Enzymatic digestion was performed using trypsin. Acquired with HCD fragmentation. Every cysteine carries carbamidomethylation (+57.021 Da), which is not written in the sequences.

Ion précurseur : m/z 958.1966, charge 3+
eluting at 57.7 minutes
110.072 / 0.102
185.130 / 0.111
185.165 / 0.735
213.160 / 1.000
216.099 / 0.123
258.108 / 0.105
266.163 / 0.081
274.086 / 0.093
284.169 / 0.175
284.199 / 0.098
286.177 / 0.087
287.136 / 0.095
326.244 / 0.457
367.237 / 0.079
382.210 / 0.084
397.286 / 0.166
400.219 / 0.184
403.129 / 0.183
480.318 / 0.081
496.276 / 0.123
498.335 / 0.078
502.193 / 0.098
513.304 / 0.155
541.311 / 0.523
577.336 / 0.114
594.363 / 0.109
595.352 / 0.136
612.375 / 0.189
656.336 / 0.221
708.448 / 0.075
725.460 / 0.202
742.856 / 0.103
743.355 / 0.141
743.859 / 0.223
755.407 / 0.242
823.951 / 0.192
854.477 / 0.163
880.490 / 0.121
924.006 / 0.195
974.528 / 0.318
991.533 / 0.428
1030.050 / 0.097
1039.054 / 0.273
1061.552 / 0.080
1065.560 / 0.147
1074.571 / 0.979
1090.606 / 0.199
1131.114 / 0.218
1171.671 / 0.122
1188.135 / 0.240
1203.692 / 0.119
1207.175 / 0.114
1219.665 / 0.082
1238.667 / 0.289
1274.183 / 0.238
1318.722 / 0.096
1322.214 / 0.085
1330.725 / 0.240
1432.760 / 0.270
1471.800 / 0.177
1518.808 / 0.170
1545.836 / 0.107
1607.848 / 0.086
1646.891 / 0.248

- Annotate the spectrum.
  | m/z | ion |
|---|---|
| 213.160 | b2 |
| 1074.571 | y20++ |
| 185.165 | a2 |
| 541.311 | y5 |
| 326.244 | b3 |
| 991.533 | y9 |
| 974.528 | y18++ |
| 1238.667 | b24++ |
| 1039.054 | y19++ |
| 1432.760 | y13 |
| 1646.891 | y15 |
| 755.407 | y7 |
| 1330.725 | y25++ |
| 1188.135 | y22++ |
| 1274.183 | y24++ |
| 656.336 | y6 |
| 1131.114 | y21++ |
| 725.460 | b7 |
| 1090.606 | y10 |
| 924.006 | y17++ |
| 823.951 | y15++ |
| 612.375 | b6 |
| 400.219 | internal LATN |
| 284.169 | y2 |
| 397.286 | b4 |
| 854.477 | y8 |
| 1065.560 | y20-H2O++ |
| 595.352 | b6-NH3 |
| 216.099 | internal TN |
| 496.276 | y9++ |
| 880.490 | y16++ |
| 1203.692 | y11 |
| 185.130 | internal LA |
| 594.363 | b6-H2O |
| 1545.836 | y14 |
| 110.072 | immonium H |
| 284.199 | internal VLA |
| 1030.050 | y19-H2O++ |
| 1318.722 | y12 |
| 287.136 | internal ATN |
| 286.177 | internal LAT |
| 1322.214 | y25-NH3++ |
| 480.318 | b5-H2O |
| 266.163 | y2-H2O |
| 498.335 | b5 |

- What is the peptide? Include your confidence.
  IVLATNIAETSITINDIVHVVDSGLHK
Assignment confidence: confident
Other contenders: none found

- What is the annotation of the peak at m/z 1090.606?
  m/z 1090.606 is labelled y10, which refers to the last 10 residues (VHVVDSGLHK), charge 1+.

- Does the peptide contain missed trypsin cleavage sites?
  None present.

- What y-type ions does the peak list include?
  y2, y5, y6, y7, y8, y9, y10, y11, y12, y13, y14, y15, y16, y17, y18, y19, y20, y21, y22, y24 and y25.